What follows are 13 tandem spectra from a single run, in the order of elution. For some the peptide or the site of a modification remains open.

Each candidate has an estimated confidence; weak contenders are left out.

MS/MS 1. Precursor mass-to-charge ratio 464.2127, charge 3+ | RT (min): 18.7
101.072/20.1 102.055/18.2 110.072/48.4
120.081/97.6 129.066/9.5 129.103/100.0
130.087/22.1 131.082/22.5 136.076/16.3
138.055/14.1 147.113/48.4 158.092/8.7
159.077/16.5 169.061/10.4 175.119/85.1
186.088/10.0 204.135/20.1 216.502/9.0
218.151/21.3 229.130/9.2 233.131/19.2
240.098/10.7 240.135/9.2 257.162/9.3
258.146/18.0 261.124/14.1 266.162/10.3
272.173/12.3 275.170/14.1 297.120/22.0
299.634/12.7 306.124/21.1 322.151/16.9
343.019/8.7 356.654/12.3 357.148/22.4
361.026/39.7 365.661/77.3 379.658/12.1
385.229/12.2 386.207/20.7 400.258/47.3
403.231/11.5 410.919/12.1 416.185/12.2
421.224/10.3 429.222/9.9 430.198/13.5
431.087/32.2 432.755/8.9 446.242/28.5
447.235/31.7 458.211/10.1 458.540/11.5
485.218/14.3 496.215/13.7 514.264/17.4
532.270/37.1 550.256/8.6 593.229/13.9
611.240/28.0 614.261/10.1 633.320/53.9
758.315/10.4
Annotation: Q immonium at 101.07; E immonium at 102.06; H immonium at 110.07; F immonium at 120.08; y1-H2O at 129.10; y1-NH3 at 130.09; y1 at 147.11; b4-NH3^2 at 240.10; y2-H2O at 257.16; y2-NH3 at 258.15; b2 at 266.16; y2 at 275.17; b5-H2O^2 at 297.12; b5^2 at 306.12; b6^2 at 379.66; y3-NH3 at 386.21; y3 at 403.23; p-H2O^3 at 458.21; p-NH3^3 at 458.54; b4 at 496.22; y4-H2O at 514.26; y4 at 532.27; b5-H2O at 593.23; b5 at 611.24; y5 at 633.32; b6 at 758.32
First choice: HKDDDFTEQQK
Confidence in the match: 99%
Modifications: none
Formula: C58H87N17O23
Calculated monoisotopic mass: 1389.6161 Da
Explained intensity: 48%

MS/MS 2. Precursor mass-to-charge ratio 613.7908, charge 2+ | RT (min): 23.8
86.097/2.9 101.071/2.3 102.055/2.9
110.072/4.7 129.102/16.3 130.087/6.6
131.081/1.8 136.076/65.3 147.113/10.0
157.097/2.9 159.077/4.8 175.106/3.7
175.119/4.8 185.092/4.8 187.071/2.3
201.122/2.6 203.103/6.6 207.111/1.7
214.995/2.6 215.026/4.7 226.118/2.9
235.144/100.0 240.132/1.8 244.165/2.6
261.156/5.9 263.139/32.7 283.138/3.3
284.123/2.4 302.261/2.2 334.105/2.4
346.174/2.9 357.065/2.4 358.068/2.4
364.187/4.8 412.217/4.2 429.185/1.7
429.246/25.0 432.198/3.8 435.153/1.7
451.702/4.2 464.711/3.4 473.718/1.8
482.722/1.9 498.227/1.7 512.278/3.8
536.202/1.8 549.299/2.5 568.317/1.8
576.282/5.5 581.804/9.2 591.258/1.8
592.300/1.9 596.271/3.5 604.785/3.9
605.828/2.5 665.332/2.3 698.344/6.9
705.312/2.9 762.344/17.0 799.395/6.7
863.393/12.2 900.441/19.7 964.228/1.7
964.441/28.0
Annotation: E immonium at 102.06; y1-H2O at 129.10; y1-NH3 at 130.09; internal-TG-CO at 131.08; Y immonium at 136.08; y1 at 147.11; internal-TG at 159.08; internal-TT-CO at 175.11; internal-TT-H2O at 185.09; internal-GE at 187.07; internal-VT at 201.12; internal-TT at 203.10; a2 at 235.14; y2 at 261.16; b2 at 263.14; internal-PAN at 283.14; internal-GEM[Oxidation] at 334.11; b3-H2O at 346.17; b3 at 364.19; y4-NH3 at 412.22; y4 at 429.25; y8^2 at 432.20; internal-TGEM[Oxidation] at 435.15; y9-H2O^2 at 473.72; y9^2 at 482.72; y5 at 576.28; p-H2O^2 at 604.79; y7-CH4SO at 698.34; y7 at 762.34; y8-CH4SO at 799.40; y8 at 863.39; y9-CH4SO at 900.44; y9 at 964.44
First choice: YVTTGEM[Oxidation]PANK
Confidence in the match: 99%
Modifications: oxidation on M7
Formula: C52H83N13O19S
Calculated monoisotopic mass: 1225.5649 Da
Explained intensity: 82%

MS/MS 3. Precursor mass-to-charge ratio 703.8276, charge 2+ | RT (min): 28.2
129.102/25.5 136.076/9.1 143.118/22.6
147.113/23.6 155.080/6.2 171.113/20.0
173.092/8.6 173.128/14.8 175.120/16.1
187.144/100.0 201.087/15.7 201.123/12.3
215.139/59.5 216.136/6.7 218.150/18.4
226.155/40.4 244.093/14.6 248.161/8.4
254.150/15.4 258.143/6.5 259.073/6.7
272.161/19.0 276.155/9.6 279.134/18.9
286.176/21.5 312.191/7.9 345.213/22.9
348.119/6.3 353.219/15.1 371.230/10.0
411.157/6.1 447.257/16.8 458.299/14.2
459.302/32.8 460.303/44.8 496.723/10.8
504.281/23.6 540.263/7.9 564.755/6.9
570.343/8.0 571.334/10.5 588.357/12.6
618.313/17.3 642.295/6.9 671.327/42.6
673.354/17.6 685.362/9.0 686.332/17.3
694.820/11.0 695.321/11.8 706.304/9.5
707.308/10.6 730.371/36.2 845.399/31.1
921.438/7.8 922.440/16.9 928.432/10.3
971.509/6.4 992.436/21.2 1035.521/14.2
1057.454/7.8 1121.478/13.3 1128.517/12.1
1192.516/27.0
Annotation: y1-H2O at 129.10; y1 at 147.11; a2 at 187.14; y2-NH3 at 201.12; b2 at 215.14; y2 at 218.15; b3 at 286.18; y4 at 447.26; y9^2 at 496.72; y6 at 673.35; p-H2O^2 at 694.82; p-NH3^2 at 695.32; y7 at 730.37; y8 at 845.40; y9-CH4SO at 928.43; y9 at 992.44; y10 at 1121.48; y11-CH4SO at 1128.52; y11 at 1192.52
First choice: TLAEM[Oxidation]DGPETQAK
Confidence in the match: 99%
Modifications: oxidation on M5
Formula: C57H95N15O24S
Calculated monoisotopic mass: 1405.6395 Da
Explained intensity: 42%
Probable second peptide in the scan: AVTVISKPM[Oxidation]ADEK, charge 2, m/z 702.87; its peaks: b2 at 171.11; b3 at 272.16; y2 at 276.16; b4 at 371.23; y6 at 706.30; y8 at 921.44

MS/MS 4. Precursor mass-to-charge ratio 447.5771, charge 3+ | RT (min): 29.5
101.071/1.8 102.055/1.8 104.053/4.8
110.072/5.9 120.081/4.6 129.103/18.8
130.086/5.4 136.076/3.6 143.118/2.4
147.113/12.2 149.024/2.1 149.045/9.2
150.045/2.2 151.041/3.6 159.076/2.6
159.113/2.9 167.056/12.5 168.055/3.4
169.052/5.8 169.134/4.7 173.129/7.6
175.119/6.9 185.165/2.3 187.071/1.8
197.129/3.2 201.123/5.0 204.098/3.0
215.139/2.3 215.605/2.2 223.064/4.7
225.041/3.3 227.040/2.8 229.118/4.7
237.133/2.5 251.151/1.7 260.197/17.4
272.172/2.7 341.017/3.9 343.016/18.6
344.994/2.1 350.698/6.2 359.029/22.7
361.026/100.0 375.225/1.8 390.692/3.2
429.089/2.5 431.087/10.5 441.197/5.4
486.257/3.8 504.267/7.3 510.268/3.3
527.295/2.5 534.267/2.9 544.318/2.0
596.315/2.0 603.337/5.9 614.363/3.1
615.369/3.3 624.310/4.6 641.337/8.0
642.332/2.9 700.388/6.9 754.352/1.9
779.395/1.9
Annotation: Q immonium at 101.07; E immonium at 102.06; y1-H2O at 129.10; y1-NH3 at 130.09; y1 at 147.11; y2 at 260.20; y6^2 at 350.70; y3 at 375.23; internal-PVED at 441.20; y4-H2O at 486.26; y4 at 504.27; b5-NH3 at 510.27; b5 at 527.30; y5 at 603.34; b6-NH3 at 624.31; b6 at 641.34; y6 at 700.39
First choice: KVQGNNPVEDLK
Confidence in the match: 99%
Modifications: none
Formula: C57H97N17O20
Calculated monoisotopic mass: 1339.7096 Da
Explained intensity: 27%

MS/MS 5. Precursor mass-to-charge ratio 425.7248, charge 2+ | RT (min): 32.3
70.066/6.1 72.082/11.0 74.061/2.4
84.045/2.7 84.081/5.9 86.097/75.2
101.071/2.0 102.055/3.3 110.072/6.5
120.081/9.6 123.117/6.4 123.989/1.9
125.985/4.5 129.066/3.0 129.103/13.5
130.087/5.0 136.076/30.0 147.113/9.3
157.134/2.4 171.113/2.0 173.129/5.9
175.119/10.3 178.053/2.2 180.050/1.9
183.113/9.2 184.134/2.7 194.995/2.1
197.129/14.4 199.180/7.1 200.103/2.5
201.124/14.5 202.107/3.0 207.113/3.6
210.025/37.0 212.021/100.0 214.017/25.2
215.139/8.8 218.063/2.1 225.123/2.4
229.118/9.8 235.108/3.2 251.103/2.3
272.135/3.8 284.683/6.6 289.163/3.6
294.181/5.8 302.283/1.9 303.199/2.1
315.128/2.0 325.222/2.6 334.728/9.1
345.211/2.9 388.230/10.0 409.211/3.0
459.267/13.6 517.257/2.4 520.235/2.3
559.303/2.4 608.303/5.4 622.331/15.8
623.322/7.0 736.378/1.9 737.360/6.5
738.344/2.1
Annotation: V immonium at 72.08; L/I immonium at 86.10; Y immonium at 136.08; y1 at 175.12; a2 at 201.12; b2 at 229.12; y2-NH3 at 272.14; y2 at 289.16; y3 at 388.23; y4 at 459.27; y5 at 622.33; y6 at 737.36
First choice: LDYAVNR
Confidence in the match: 99%
Modifications: none
Formula: C37H59N11O12
Calculated monoisotopic mass: 849.4345 Da
Explained intensity: 35%

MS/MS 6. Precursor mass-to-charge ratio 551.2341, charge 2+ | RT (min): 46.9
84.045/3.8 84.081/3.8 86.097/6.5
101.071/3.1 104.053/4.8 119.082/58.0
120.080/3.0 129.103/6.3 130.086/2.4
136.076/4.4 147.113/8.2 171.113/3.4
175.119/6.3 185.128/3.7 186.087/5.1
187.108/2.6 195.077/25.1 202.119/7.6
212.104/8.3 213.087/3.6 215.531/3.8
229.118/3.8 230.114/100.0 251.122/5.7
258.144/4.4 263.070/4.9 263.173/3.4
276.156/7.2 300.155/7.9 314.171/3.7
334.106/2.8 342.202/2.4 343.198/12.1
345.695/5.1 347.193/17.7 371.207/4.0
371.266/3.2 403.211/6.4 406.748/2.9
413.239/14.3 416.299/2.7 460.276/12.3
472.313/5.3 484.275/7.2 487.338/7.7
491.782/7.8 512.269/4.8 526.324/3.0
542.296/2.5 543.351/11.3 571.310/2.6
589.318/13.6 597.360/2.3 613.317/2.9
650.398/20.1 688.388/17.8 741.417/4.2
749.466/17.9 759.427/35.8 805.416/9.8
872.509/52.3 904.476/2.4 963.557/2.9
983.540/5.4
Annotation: K-NH3 immonium at 84.08; L/I immonium at 86.10; M immonium at 104.05; F immonium at 120.08; y1-H2O at 129.10; y1-NH3 at 130.09; y1 at 147.11; a2 at 251.12
First choice: MFDAIM[Oxidation]DDK
Confidence in the match: 50%
Alternatives: M[Oxidation]FDAIMDDK (prob. 5%)
Probable second peptide in the scan: TQLAVEIAEK, charge 2, m/z 551.31; its peaks: b2 at 230.11; y2 at 276.16; b3 at 343.20; y3 at 347.19; y4 at 460.28; y5 at 589.32; y6 at 688.39; y7 at 759.43; y8 at 872.51

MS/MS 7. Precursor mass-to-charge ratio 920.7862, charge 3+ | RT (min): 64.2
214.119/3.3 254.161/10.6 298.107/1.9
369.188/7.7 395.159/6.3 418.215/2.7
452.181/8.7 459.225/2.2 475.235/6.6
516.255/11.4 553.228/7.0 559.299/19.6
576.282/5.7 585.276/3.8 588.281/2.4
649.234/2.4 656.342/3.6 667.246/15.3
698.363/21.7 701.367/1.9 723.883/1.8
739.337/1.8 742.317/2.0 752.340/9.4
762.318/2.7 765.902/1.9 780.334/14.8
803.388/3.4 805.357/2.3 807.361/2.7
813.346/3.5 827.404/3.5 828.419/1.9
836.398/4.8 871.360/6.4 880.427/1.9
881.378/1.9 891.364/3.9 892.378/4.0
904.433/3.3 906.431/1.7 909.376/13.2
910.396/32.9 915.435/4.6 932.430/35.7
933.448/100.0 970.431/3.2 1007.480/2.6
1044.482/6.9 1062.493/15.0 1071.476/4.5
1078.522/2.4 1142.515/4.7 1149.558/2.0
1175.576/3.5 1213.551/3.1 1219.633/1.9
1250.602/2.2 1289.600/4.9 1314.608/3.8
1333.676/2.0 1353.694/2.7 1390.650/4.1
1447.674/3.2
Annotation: b3 at 214.12; b15^2 at 723.88; y5 at 742.32; y6-CH4SO at 807.36; y6 at 871.36; y7-CH4SO at 906.43; y7 at 970.43; y8-CH4SO at 1007.48; y8 at 1071.48; y9-CH4SO at 1078.52; y9 at 1142.52; y10-CH4SO at 1149.56; y10 at 1213.55; b13 at 1219.63; y11-CH4SO at 1250.60; y11 at 1314.61; b14 at 1333.68
First choice: AAAATGEVKGSYLNITAATVEQM[Oxidation]YER
Confidence in the match: 90%
Modifications: oxidation on M23
Formula: C118H190N32O42S
Calculated monoisotopic mass: 2759.3436 Da
Explained intensity: 10%

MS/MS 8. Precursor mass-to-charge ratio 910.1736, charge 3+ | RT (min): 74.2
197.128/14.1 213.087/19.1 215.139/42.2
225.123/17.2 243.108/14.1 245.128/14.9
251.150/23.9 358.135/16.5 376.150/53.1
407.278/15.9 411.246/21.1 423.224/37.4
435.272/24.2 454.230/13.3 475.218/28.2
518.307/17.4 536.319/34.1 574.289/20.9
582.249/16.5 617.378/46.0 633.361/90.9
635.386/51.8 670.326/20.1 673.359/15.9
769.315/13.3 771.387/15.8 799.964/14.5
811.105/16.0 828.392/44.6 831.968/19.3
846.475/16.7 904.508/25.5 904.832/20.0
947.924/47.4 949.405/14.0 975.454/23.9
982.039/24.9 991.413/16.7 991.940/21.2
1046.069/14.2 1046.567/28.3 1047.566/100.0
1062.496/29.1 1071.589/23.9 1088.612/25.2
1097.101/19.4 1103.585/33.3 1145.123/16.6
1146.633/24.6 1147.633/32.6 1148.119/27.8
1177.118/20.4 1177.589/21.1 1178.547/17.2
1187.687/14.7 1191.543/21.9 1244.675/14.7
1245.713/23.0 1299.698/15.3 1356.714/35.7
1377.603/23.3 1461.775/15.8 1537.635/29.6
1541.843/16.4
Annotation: a4 at 407.28; y3 at 423.22; b4 at 435.27; internal-PELN at 454.23; b5-H2O at 518.31; b5 at 536.32; b6-H2O at 617.38; y5 at 633.36; b6 at 635.39; y22^3 at 811.11; y7 at 846.48; p-NH3^3 at 904.51; y19^2 at 1047.57; b10-NH3 at 1071.59; b10 at 1088.61; b21^2 at 1097.10; b22-NH3^2 at 1145.12; y21^2 at 1147.63; b11 at 1187.69; y11 at 1299.70; y12 at 1356.71; y14 at 1541.84
First choice: ALLHTVPELNVGKGPDQINVPIFEK
Confidence in the match: 90%
Modifications: none
Formula: C125H202N32O36
Calculated monoisotopic mass: 2727.4960 Da
Explained intensity: 42%
Probable second peptide in the scan: ELGGQDFSPFIC[Carbamidomethyl]GEESFGTGSDHVR, charge 3, m/z 910.07; its peaks: y3 at 411.25; y6 at 670.33; y8 at 828.39; y10 at 1062.50; y11 at 1191.54; y13 at 1377.60; y14 at 1537.64

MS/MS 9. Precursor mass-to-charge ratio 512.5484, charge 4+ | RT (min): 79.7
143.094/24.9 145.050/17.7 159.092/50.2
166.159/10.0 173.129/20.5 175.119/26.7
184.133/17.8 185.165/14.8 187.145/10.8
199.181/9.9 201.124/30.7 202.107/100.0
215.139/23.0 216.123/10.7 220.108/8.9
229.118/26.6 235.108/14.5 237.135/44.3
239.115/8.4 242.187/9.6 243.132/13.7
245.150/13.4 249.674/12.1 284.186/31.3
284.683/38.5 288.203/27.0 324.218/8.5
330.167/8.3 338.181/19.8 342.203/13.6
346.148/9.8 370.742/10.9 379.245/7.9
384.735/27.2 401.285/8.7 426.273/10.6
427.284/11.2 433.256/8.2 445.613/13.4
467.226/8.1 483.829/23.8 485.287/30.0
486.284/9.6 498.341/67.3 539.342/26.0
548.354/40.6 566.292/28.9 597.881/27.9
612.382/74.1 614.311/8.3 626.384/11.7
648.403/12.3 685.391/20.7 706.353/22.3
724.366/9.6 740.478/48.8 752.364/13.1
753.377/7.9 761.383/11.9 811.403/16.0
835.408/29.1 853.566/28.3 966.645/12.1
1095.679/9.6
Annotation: W immonium at 159.09; internal-TV-CO at 173.13; y1 at 175.12; internal-TI-CO at 187.15; internal-TV at 201.12; internal-TI at 215.14; internal-ID at 229.12; b2 at 237.14; internal-HT at 239.12; internal-LK at 242.19; internal-EL at 243.13; y4^2 at 249.67; y2 at 288.20; internal-TID at 330.17; b3 at 338.18; internal-VEL at 342.20; y6^2 at 370.74; y3 at 401.29; y7^2 at 427.28; b4-H2O at 433.26; internal-HTID at 467.23; y8^2 at 483.83; y4 at 498.34; y9-H2O^2 at 539.34; y9^2 at 548.35; b5 at 566.29; y10^2 at 597.88; y5 at 612.38; y11^2 at 648.40; y6 at 740.48; b6 at 752.36; b7-H2O at 835.41; y7 at 853.57; y8 at 966.65; y9 at 1095.68
First choice: VHTIDWTVELLKNPILR
Confidence in the match: 99%
Modifications: none
Formula: C95H155N25O25
Calculated monoisotopic mass: 2046.1626 Da
Explained intensity: 61%

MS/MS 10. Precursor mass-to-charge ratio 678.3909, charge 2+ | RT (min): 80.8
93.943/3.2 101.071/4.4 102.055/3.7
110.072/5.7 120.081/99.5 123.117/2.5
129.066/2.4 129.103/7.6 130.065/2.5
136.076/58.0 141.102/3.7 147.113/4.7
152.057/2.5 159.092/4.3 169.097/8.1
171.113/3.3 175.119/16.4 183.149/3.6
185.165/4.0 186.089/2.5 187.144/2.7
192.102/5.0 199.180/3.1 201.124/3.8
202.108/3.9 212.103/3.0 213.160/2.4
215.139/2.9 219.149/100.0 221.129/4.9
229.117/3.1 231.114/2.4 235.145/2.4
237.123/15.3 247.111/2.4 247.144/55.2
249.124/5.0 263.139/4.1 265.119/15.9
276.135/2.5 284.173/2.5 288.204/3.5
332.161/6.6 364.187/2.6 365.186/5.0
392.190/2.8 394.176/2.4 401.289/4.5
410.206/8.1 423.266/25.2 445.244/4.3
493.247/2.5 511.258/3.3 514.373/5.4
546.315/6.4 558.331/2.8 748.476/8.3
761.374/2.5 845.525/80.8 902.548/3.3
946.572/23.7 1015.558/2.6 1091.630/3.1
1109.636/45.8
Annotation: F immonium at 120.08; Y immonium at 136.08; internal-PA-CO at 141.10; internal-PA at 169.10; y1 at 175.12; a2 at 219.15; internal-VY-CO at 235.15; internal-YT-CO at 237.12; b2 at 247.14; internal-VY at 263.14; internal-YT at 265.12; y2 at 288.20; internal-PAY at 332.16; internal-VYT at 364.19; y3 at 401.29; b3 at 410.21; y7^2 at 423.27; internal-PAYI at 445.24; b4-H2O at 493.25; b4 at 511.26; y4 at 514.37; y9-H2O^2 at 546.32; internal-PAYIL at 558.33; y6 at 748.48; y7 at 845.53; y8 at 946.57; y9-H2O at 1091.63; y9 at 1109.64
First choice: FVYTPAYILIR
Confidence in the match: 99%
Modifications: none
Formula: C68H102N14O15
Calculated monoisotopic mass: 1354.7649 Da
Explained intensity: 83%

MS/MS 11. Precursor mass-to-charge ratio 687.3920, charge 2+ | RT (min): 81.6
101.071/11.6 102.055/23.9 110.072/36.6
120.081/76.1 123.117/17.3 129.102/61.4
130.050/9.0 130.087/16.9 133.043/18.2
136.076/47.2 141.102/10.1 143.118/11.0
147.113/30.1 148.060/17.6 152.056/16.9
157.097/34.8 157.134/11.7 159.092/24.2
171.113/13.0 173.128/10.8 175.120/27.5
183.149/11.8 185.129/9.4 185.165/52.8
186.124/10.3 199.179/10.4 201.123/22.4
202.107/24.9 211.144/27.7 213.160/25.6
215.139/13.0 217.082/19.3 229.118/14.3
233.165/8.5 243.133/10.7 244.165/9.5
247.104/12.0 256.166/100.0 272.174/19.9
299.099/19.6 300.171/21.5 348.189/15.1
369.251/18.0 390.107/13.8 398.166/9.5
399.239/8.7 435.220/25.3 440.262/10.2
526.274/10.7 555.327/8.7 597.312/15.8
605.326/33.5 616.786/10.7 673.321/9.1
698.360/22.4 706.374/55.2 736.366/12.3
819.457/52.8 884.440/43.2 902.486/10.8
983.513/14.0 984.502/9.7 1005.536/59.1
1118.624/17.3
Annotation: a2 at 129.10; y1-NH3 at 130.09; y1 at 147.11; b2 at 157.10; W immonium at 159.09; y2-H2O at 186.12; b3 at 256.17; y4 at 348.19; b4 at 369.25; internal-VLW at 399.24; y5 at 435.22; b5 at 555.33; y7 at 605.33; y8 at 706.37; y9 at 819.46; y10 at 1005.54; y11 at 1118.62
First choice: GVVLWLTGLSGSGK
Confidence in the match: 99%
Modifications: none
Formula: C63H104N16O18
Calculated monoisotopic mass: 1372.7715 Da
Explained intensity: 39%
Probable second peptide in the scan: DGGC[Carbamidomethyl]VWTAGFFR, charge 2, m/z 686.81; its peaks: y1 at 175.12; b4 at 390.11; y4 at 526.27; y5 at 597.31; y6 at 698.36; y7 at 884.44; y8 at 983.51

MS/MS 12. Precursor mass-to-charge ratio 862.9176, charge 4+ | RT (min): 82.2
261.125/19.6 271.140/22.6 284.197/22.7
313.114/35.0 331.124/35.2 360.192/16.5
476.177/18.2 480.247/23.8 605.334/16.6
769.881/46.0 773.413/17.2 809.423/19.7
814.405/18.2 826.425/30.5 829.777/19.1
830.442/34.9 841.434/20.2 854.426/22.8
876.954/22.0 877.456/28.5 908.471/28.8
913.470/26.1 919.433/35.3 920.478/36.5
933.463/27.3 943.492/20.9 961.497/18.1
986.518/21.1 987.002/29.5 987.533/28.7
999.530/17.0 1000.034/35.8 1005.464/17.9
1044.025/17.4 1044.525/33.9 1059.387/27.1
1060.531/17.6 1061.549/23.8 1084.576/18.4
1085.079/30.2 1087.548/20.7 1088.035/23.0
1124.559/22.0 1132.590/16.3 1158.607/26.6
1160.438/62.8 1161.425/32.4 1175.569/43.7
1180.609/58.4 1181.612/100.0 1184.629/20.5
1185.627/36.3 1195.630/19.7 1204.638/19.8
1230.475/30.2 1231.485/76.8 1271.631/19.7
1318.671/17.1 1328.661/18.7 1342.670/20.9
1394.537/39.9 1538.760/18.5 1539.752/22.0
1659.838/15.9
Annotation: y14^2 at 769.88; y7 at 773.41; b8 at 814.41; y15^2 at 826.43; y16^2 at 876.95; y16^2 M+1 at 877.46; b9 at 913.47; y8 at 920.48; y18^2 at 987.00; y19^2 at 1044.53; b10 at 1060.53; b11 at 1175.57; y11 at 1204.64; y12 at 1318.67; y14 at 1538.76; y14 M+1 at 1539.75
First choice: AVTDGDRVVFDWDGYTIGYNGNLFETNKGPK
Confidence in the match: 90%
Modifications: none
Formula: C155H226N40O50
Calculated monoisotopic mass: 3447.6371 Da
Explained intensity: 24%

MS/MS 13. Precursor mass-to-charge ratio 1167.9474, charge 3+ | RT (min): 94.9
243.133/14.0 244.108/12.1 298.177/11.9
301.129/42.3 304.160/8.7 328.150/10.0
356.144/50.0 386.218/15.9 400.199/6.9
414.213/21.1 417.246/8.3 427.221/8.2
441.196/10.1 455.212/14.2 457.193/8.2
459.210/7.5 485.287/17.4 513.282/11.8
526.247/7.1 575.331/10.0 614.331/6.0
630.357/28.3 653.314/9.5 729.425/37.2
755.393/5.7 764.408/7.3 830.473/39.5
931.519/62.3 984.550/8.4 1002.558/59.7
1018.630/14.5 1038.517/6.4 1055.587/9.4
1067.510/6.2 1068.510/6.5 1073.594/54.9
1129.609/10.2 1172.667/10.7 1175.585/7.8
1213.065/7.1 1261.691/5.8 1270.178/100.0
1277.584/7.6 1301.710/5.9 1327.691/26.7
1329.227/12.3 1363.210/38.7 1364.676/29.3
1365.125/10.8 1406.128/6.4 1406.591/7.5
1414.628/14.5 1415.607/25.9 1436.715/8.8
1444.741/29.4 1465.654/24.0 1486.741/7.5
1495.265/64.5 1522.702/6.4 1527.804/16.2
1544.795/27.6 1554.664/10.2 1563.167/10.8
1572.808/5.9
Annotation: b2 at 244.11; b3 at 301.13; a4 at 386.22; b4 at 414.21; a5 at 485.29; b5 at 513.28; b6 at 614.33; y9 at 1018.63; y21^2 at 1129.61; y24-NH3^2 at 1261.69; y24^2 at 1270.18; y12-NH3 at 1301.71; y25^2 at 1327.69; y26^2 at 1363.21; y27^2 at 1444.74; y28-NH3^2 at 1486.74; y28^2 at 1495.27; y29^2 at 1544.80
First choice: GWGLVTYADPAIAEAAIEQLNNADLGGRPIHIR
Confidence in the match: 90%
Modifications: none
Formula: C156H245N45O47
Calculated monoisotopic mass: 3500.8165 Da
Explained intensity: 38%

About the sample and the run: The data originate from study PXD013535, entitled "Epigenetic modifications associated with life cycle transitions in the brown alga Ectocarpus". The biological material was derived from Ectocarpus siliculosus. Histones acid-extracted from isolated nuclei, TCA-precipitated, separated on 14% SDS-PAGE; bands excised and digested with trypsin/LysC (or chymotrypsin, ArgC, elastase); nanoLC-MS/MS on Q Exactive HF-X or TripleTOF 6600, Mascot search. Sample conditions: strain: Ec32; material: histones from isolated nuclei; extract: acid-extracted histones, SDS-PAGE gel band, protease digest. Protease for the digest: trypsin. Mass spectrometer Q Exactive HF-X, fragmentation HCD.